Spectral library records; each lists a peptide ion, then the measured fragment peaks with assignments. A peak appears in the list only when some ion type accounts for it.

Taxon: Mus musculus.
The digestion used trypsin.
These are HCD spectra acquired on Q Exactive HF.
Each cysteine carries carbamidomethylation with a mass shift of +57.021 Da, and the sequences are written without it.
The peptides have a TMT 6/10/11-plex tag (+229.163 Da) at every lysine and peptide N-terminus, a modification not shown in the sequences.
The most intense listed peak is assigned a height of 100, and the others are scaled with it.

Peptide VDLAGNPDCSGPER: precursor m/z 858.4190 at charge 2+
158.092 7 y1-17
175.119 26 y1
212.103 4 internal NP
213.087 5 internal PD
230.170 100 tag ion
301.244 16 a1
329.239 22 b1
373.118 4 internal PDC
384.187 13 y3-17
441.210 5 y4-17
444.265 66 b2
458.236 3 y4
557.349 20 b3
628.387 12 b4
685.407 7 b5
705.299 43 y6
771.455 4 a6
799.451 20 b6
820.322 4 y7
896.504 3 b7
900.353 3 y8-17
917.378 12 y8
1011.531 4 b8
1088.440 7 y10
1159.479 4 y11
1272.560 16 y12
1387.584 4 y13
Certainty: 99%

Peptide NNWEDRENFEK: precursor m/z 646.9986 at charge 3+
120.081 13 F immonium
159.092 10 W immonium
230.170 100 tag ion
316.218 3 a1
344.213 10 b1
376.275 28 y1
458.256 12 b2
487.307 3 y2-18
505.318 13 y2
616.341 5 a3
641.323 2 precursor-17^3+
644.335 5 b3
652.387 3 y3
745.387 3 a4
766.432 3 y4
773.380 5 b4
878.448 3 y5-17
888.405 9 b5
895.472 3 y5
Certainty: 99%

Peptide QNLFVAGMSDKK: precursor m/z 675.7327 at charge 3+
120.081 23 F immonium
200.139 10 internal NL-28
228.134 8 internal NL
230.170 100 tag ion
330.233 16 a1
358.228 25 b1
367.270 15 y2^2+
375.202 10 internal NLF
376.275 22 y1
444.278 6 a2
472.272 33 b2
557.360 17 a3
562.330 5 y6^2+
585.356 31 b3
704.430 8 a4
732.424 34 b4
733.533 14 y2
777.464 2 y10^2+
831.492 15 b5
902.530 5 b6
935.591 7 y4
959.549 5 b7
1123.654 8 y6
1194.693 13 y7
1292.649 6 b10
1293.758 6 y8
1440.822 3 y9
Certainty: 99%

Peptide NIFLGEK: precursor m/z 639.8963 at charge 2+
120.081 6 F immonium
230.170 100 tag ion
233.165 4 internal IF-28
261.160 3 internal IF
316.218 18 a1
344.212 72 b1
376.275 24 y1
429.302 28 a2
457.297 36 b2
505.318 6 y2
562.340 28 y3
576.371 8 a3
604.365 30 b3
675.424 20 y4
689.454 2 a4
717.451 10 b4
774.471 4 b5
822.492 17 y5
875.517 2 a6
903.513 5 b6
935.576 4 y6
Certainty: 99%